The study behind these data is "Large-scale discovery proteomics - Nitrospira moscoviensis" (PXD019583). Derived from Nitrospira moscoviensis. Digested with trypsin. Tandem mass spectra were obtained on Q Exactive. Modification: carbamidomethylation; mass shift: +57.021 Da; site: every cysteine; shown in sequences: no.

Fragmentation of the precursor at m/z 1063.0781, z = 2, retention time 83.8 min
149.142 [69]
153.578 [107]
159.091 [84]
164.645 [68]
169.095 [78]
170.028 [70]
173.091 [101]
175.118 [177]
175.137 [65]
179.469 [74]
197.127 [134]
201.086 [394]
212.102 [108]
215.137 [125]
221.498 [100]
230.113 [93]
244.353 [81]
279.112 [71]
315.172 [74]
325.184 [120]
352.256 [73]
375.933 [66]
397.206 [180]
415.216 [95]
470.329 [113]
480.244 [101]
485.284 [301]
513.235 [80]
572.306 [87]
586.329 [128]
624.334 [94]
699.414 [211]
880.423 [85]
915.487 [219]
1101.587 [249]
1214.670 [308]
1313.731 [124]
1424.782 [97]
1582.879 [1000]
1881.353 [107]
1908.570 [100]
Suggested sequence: AELTQPATVLSVTDLTPNVR, 99%
Modified residues: none
Mass error: -0.5 ppm
Explained intensity: 67%
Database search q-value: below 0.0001
Protein: Putative Ferredoxin reductase (NITMOv2_4316, A0A0K2GJ76)
Residues: 2-21
Precursor neutral mass: 2124.142 Da
Order taken from the database: A1-E2, L3-T4, P6-T8, S11-V12, T13-D14, P17-V19
Peak identities: 169.095 [int(PA)], 173.091 [a_2], 175.118 [y_1], 197.127 [int(LT-H2O)], 201.086 [b_2], 212.102 [int(PN)], 215.137 [int(LT)], 230.113 [int(TQ)], 397.206 [b_4-H2O], 415.216 [b_4], 485.284 [y_4], 586.329 [y_5], 699.414 [y_6], 915.487 [y_8], 1101.587 [y_10], 1214.670 [y_11], 1313.731 [y_12], 1582.879 [y_15]